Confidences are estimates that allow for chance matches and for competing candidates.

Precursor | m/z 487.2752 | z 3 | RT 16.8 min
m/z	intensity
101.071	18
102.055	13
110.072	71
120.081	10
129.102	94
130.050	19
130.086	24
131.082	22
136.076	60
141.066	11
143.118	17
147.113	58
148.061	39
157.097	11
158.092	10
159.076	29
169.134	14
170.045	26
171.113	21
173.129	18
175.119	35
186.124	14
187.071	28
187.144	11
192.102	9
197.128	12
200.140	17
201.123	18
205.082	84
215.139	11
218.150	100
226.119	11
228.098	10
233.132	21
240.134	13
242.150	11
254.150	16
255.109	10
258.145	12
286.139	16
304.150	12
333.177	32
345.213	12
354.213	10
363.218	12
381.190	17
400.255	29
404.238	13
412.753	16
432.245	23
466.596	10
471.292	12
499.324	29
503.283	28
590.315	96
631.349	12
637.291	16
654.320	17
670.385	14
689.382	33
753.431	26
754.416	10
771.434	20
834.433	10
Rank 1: KGTLVNGTVSAVDAK
Confidence: 99%
Modified residues: none | Calculated mass: 1458.8042 Da | Bonds covered: 11 of 14 | Species: Aliivibrio salmonicida
What each peak is: y_2 218.15, y_6 590.32, y_1-18 129.10, y_1 147.11, y_7 689.38, y_3 333.18, b_5 499.32, b_4 400.26, y_5 503.28, b_8-18 753.43, y_1-17 130.09, y_4 432.25, b_8 771.43, y_2-17 201.12, y_2-18 200.14, internal AVD 286.14, b_7 670.39, b_2 186.12, internal GTV-18 240.13, internal GTV 258.15, b_8-17 754.42

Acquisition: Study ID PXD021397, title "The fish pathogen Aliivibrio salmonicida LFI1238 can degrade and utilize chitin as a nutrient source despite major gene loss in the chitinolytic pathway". Sampled organism(s): Aliivibrio salmonicida LFI1238. Recorded for this sample: strain: LFI1238; medium: minimal medium with 1% beta-chitin as sole carbon source; time: mid-exponential phase. The proteins had been digested by trypsin. Run on Q Exactive, fragmented with HCD.